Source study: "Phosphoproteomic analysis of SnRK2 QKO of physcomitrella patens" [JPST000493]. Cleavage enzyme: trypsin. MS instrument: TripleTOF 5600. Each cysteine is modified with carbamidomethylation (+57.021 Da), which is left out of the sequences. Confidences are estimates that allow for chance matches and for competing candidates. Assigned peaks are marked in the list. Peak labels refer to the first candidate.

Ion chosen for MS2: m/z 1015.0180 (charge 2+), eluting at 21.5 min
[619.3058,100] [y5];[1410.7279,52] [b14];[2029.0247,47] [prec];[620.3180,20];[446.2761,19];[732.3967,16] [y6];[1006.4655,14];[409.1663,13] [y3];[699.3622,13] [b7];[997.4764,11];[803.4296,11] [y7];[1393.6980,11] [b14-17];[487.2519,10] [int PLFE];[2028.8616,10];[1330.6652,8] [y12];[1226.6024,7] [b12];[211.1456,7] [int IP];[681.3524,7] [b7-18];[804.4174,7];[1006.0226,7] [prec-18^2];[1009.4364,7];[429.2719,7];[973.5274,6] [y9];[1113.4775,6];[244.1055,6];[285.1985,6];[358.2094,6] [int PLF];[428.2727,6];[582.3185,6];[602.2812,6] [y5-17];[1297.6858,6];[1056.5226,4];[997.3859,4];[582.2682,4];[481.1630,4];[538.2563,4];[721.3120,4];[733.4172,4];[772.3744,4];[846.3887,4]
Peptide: SVNADLVDQNGIAIPLFEN
Confidence: high, 90%
Modifications: none; Precursor mass error: +2.5 ppm; Intensity explained: 66%; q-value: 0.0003; Order not fixed by the main ion series: S1-V7, D8-N10, G11-I12, P15-L16, F17-N19